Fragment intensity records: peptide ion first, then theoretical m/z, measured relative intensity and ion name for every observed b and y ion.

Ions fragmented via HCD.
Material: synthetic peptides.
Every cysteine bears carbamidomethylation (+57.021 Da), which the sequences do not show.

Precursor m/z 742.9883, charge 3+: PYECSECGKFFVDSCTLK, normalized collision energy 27
<pre>
#1 mz 983.921 abund 100 [y(16)²⁺]
#2 mz 1065.453 abund 67 [y(17)²⁺]
#3 mz 919.400 abund 46 [y(15)²⁺]
#4 mz 1116.539 abund 38 [y(9)]
#5 mz 969.471 abund 36 [y(8)]
#6 mz 822.403 abund 31 [y(7)]
#7 mz 261.123 abund 28 [b(2)]
#8 mz 723.334 abund 28 [y(6)]
#9 mz 608.307 abund 23 [y(5)]
#10 mz 839.384 abund 21 [y(14)²⁺]
#11 mz 390.166 abund 18 [b(3)]
#12 mz 629.747 abund 15 [b(10)²⁺]
#13 mz 731.347 abund 13 [y(12)²⁺]
#14 mz 147.113 abund 10 [y(1)]
#15 mz 766.271 abund 10 [b(6)]
#16 mz 810.329 abund 10 [b(13)²⁺]
#17 mz 550.197 abund 8 [b(4)]
#18 mz 795.868 abund 8 [y(13)²⁺]
#19 mz 926.302 abund 8 [b(7)]
#20 mz 1111.418 abund 8 [b(9)]
#21 mz 260.197 abund 5 [y(2)]
#22 mz 362.171 abund 5 [y(6)²⁺]
#23 mz 521.275 abund 5 [y(4)]
#24 mz 622.821 abund 5 [y(10)²⁺]
#25 mz 983.323 abund 5 [b(8)]
#26 mz 1301.656 abund 5 [y(11)]
#27 mz 361.245 abund 3 [y(3)]
#28 mz 703.281 abund 3 [b(11)²⁺]
#29 mz 752.815 abund 3 [b(12)²⁺]
</pre>

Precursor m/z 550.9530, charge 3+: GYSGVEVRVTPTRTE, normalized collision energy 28
<pre>
#1 mz 715.884 abund 100 [y(13)²⁺]
#2 mz 672.367 abund 28 [y(12)²⁺]
#3 mz 594.323 abund 17 [y(10)²⁺]
#4 mz 221.092 abund 13 [b(2)]
#5 mz 529.801 abund 8 [y(9)²⁺]
#6 mz 643.857 abund 7 [y(11)²⁺]
#7 mz 603.310 abund 6 [y(5)]
#8 mz 308.124 abund 4 [b(3)]
#9 mz 148.060 abund 3 [y(1)]
#10 mz 302.158 abund 1 [y(5)²⁺]
#11 mz 480.267 abund 1 [y(8)²⁺]
</pre>

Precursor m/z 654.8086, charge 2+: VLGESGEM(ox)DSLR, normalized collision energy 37
<pre>
#1 mz 1096.458 abund 100 [y(10)]
#2 mz 375.235 abund 87 [y(3)]
#3 mz 213.160 abund 85 [b(2)]
#4 mz 910.393 abund 69 [y(8)]
#5 mz 823.361 abund 44 [y(7)]
#6 mz 175.119 abund 38 [y(1)]
#7 mz 270.181 abund 38 [b(3)]
#8 mz 490.262 abund 26 [y(4)]
#9 mz 637.297 abund 26 [y(5)]
#10 mz 288.203 abund 13 [y(2)]
#11 mz 455.700 abund 13 [y(8)²⁺]
#12 mz 766.340 abund 13 [y(6)]
#13 mz 1039.436 abund 13 [y(9)]
#14 mz 1209.542 abund 10 [y(11)]
#15 mz 412.184 abund 5 [y(7)²⁺]
#16 mz 1021.414 abund 3 [b(10)]
</pre>

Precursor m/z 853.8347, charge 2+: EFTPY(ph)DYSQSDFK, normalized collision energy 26
<pre>
#1 mz 665.255 abund 100 [y(10)²⁺]
#2 mz 715.779 abund 26 [y(11)²⁺]
#3 mz 1329.504 abund 19 [y(10)]
#4 mz 277.118 abund 6 [b(2)]
#5 mz 294.181 abund 4 [y(2)]
#6 mz 989.421 abund 4 [y(8)]
#7 mz 874.394 abund 3 [y(7)]
#8 mz 147.113 abund 1 [y(1)]
#9 mz 378.166 abund 1 [b(3)]
#10 mz 496.240 abund 1 [y(4)]
#11 mz 711.331 abund 1 [y(6)]
#12 mz 1232.451 abund 1 [y(9)]
#13 mz 1430.551 abund 1 [y(11)]
</pre>